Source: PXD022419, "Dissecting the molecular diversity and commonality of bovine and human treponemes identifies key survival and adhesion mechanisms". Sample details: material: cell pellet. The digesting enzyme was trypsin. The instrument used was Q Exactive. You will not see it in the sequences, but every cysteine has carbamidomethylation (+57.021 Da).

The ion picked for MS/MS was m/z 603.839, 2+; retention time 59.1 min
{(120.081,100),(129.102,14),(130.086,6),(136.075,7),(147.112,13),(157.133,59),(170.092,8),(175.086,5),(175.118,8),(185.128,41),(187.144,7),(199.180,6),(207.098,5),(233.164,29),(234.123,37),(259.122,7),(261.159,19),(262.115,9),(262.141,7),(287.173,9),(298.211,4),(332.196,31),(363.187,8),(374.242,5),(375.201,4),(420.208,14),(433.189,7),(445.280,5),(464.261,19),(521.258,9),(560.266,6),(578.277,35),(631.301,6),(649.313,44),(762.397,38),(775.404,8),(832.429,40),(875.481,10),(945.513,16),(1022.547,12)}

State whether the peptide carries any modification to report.
Nope.

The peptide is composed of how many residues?
A total of 12 residues.

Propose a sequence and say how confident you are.
AIFLLAGTGTDK
Reliability: 0.99

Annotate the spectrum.
120.081 [imm. F] | 129.102 [y1-H2O] | 130.086 [y1-NH3] | 147.112 [y1] | 157.133 [a2] | 185.128 [b2] | 233.164 [internal-IF-CO] | 261.159 [internal-IF] | 262.141 [y2] | 298.211 [internal-LLA] | 332.196 [b3] | 363.187 [y3] | 374.242 [internal-IFL] | 420.208 [y4] | 445.280 [b4] | 521.258 [y5] | 560.266 [y6-H2O] | 578.277 [y6] | 631.301 [y7-H2O] | 649.313 [y7] | 762.397 [y8] | 875.481 [y9] | 1022.547 [y10]

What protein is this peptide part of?
UDP-N-acetylmuramoylalanine--D-glutamate ligase (murD, A0AA87NQ81, Treponema medium), residues 387 to 398.

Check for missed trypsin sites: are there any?
It has none.

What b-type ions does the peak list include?
b2, b3 and b4.